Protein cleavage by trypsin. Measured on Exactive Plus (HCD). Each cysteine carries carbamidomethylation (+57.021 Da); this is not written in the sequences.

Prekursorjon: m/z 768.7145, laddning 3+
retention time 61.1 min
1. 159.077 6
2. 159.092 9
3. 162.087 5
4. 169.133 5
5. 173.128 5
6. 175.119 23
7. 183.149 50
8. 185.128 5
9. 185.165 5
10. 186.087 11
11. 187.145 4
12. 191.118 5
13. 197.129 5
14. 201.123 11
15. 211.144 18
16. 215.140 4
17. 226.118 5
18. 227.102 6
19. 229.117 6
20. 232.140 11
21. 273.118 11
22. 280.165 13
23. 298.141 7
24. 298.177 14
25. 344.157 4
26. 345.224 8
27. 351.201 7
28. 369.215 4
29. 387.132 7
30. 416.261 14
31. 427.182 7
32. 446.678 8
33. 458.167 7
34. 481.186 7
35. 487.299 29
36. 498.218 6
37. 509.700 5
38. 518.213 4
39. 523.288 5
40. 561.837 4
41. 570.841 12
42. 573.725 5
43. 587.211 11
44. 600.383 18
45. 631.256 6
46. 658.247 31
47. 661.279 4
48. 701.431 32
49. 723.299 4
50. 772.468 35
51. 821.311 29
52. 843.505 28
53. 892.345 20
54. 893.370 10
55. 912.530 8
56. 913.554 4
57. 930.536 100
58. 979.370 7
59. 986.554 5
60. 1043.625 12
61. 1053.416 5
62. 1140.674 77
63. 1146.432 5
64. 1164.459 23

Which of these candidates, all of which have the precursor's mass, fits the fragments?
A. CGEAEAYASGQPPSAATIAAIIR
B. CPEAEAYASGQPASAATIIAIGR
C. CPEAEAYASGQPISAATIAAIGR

C: CPEAEAYASGQPISAATIAAIGR. The number of matched b and y ions is 1 for A, 15 for B and 20 for C.

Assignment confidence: high
Matched peaks: int(AS) (159.077), int(IS-CO) (173.128), y1 (175.119), int(PI-CO) (183.149), int(IA) (185.128), int(GQ) (186.087), int(TI-CO) (187.145), int(TI-H2O) (197.129), int(IS) (201.123), int(PI) (211.144), int(TI) (215.140), int(QP) (226.118), int(PE) (227.102), y2 (232.140), int(SGQ) (273.118), int(PIS-H2O) (280.165), int(PEA) (298.141), int(PIS) (298.177), int(ASGQ) (344.157), y3 (345.224), int(PISA) (369.215), b3 (387.132), y4 (416.261), int(PEAE) (427.182), b4 (458.167), y5 (487.299), int(PEAEA) (498.218), y12-H2O²⁺ (561.837), y12²⁺ (570.841), b5 (587.211), y6 (600.383), b6 (658.247), int(PEAEAY) (661.279), y7 (701.431), y8 (772.468), b7 (821.311), y9 (843.505), b8 (892.345), y10-H2O (912.530), y10 (930.536), y11 (1043.625), y12 (1140.674), b11 (1164.459)